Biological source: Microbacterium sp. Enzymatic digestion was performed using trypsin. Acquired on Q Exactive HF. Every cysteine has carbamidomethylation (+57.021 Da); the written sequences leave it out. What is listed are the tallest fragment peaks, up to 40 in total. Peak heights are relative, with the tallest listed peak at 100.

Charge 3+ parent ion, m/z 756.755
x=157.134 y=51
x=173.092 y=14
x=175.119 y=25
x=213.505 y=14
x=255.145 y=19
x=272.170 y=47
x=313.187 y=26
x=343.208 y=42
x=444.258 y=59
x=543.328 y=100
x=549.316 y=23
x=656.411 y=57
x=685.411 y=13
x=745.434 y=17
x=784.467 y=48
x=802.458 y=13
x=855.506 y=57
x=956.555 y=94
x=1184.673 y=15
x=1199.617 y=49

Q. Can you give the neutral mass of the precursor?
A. 2267.243 Da [(m/z − 1.00728) × 3].

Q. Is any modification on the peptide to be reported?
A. No, nothing to report.

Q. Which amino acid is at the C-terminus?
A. Arginine [R].

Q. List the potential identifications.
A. ALQVHPVGPGQDITAQLVTAPR (0.99)

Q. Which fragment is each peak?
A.
a2 157.134
int(TA) 173.092
y1 175.119
y2-NH3 255.145
y2 272.170
b3 313.187
y3 343.208
y4 444.258
y5 543.328
b5 549.316
y6 656.411
b7 745.434
y7 784.467
b8 802.458
y8 855.506
y9 956.555
y11 1184.673
b12 1199.617

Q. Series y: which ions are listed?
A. y1, y2, y3, y4, y5, y6, y7, y8, y9 and y11.